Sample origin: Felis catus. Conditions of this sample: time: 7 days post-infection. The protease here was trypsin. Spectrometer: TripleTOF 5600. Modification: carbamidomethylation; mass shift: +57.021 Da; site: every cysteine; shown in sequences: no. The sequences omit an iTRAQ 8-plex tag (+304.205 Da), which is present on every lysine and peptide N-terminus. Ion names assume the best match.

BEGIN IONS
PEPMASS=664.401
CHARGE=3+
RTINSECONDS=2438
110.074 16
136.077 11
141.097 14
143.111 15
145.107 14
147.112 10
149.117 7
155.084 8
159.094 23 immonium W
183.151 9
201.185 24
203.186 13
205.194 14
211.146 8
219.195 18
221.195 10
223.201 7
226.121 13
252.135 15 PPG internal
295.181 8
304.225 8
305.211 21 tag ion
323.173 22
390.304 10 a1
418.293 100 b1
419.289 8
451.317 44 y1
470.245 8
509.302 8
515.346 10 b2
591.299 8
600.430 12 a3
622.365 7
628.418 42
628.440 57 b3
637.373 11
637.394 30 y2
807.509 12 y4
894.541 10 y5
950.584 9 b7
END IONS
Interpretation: LPLPPGAFSGLWK (confidence 99%)
Mods: only the fixed ones
Calculated mass: 1990.1865 Da
Intensity explained: 51%
Source protein: Acyl-CoA synthetase short-chain family member 3, mitochondrial (ACSS3, A0ABI7XHX6)
Taxon: Felis catus
Precursor neutral mass: 1990.181 Da
Residues the ladder does not order: P4-A7, G10-L11